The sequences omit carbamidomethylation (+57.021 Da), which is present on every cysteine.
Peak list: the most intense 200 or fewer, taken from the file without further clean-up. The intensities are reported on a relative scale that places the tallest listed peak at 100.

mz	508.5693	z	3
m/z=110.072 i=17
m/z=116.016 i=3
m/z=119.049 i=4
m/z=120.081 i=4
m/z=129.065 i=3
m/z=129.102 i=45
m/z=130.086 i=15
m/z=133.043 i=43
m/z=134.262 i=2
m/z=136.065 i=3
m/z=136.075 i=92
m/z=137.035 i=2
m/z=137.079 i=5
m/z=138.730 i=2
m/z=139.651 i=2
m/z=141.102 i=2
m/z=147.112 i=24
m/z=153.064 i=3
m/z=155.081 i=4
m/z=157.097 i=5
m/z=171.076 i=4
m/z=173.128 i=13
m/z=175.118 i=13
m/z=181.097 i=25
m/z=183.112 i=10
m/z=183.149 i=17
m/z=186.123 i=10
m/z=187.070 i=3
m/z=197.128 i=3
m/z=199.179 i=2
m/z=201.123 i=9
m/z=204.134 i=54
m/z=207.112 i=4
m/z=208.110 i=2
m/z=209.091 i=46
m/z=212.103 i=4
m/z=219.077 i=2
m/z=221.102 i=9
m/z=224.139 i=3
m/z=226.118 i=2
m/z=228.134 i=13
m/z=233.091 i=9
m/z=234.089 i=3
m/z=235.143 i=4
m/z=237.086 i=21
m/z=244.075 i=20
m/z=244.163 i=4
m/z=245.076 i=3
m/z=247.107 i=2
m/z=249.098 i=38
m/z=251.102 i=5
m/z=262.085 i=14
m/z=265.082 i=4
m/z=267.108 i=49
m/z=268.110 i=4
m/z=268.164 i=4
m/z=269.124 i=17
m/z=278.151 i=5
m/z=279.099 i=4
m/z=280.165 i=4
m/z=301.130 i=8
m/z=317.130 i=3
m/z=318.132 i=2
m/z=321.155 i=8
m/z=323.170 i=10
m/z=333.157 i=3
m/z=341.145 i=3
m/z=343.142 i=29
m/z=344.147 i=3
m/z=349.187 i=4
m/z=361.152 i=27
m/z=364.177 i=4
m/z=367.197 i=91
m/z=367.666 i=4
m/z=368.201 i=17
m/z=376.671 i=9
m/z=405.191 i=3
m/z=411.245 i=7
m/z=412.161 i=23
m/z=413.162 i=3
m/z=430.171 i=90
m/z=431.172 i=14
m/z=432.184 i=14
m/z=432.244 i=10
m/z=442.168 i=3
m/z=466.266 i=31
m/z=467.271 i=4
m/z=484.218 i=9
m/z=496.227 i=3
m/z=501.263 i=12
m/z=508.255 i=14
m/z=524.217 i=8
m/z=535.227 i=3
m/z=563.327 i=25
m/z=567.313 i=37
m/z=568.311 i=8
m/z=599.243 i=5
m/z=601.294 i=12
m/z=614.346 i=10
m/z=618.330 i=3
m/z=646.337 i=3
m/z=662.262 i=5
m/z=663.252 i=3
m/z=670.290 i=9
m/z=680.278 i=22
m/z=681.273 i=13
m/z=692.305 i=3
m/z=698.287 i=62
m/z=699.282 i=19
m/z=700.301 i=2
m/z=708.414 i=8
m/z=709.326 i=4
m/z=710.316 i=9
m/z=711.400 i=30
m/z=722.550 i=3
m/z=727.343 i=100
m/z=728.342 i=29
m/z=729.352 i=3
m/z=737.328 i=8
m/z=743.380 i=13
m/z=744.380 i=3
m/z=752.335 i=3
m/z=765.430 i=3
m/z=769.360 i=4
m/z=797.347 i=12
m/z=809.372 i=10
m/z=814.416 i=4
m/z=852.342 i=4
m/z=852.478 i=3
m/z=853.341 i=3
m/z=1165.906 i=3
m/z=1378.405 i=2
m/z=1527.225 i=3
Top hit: EHYPNGVCTVYGK
How sure: almost certain, 99%
Mods: only the fixed ones; Formula: C67H98N18O21S; Monoisotopic mass: 1522.6875 Da; Mass error: -0.9 ppm; Matched intensity: 67%; Cleavages seen: 9 of 12; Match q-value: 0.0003; Source protein: F-actin-capping protein subunit alpha-2 (Capza2, P47754); Position in protein: 134-146; Protein's organism: Mus musculus; Measured neutral mass: 1522.686 Da
Peaks accounted for: 727.343 -> y6; 136.075 -> imm. Y; 367.197 -> y3; 430.171 -> b3; 698.287 -> b6; 204.134 -> y2; 267.108 -> b2; 129.102 -> y1-H2O; 133.043 -> imm. C(cam); 249.098 -> b2-H2O; 567.313 -> y5; 466.266 -> y4; 728.342 -> y6 isotope; 343.142 -> internal VCT-H2O; 361.152 -> internal VCT; 147.112 -> y1; 412.161 -> b3-H2O; 680.278 -> b6-H2O; 244.075 -> internal CT-H2O; 368.201 -> y3 isotope; 269.124 -> internal PNG; 110.072 -> imm. H; 130.086 -> y1-NH3; 262.085 -> internal CT; 431.172 -> internal NGVC; 432.184 -> internal YPNG; 173.128 -> internal TV-CO; 183.112 -> internal TV-H2O; 186.123 -> y2-H2O; 201.123 -> internal TV; 710.316 -> y6-NH3; 670.290 -> a6; 524.217 -> internal CTVY; 568.311 -> y5 isotope; 301.130 -> internal HY; 157.097 -> internal GV; 137.079 -> imm. Y isotope; 709.326 -> y6-H2O; 212.103 -> internal PN; 364.177 -> y6++; 467.271 -> y4 isotope; 268.110 -> b2 isotope; 349.187 -> y3-H2O; 413.162 -> b3-H2O isotope; 234.089 -> internal CT-CO; 729.352 -> y6 2nd isotope; 245.076 -> internal CT-H2O isotope; 344.147 -> internal VCT-H2O isotope

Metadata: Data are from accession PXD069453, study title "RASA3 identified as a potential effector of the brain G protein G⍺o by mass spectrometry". The sample originates from Mus musculus. Sample details: material: whole brain lysate immunoprecipitate; treatment: anti-Gαo IP, GDP; dose: 100 µM nucleotide; extract: gel plug in-gel tryptic digest. The enzyme used for digestion was trypsin. The instrument was Q Exactive Plus, and the fragmentation method was HCD.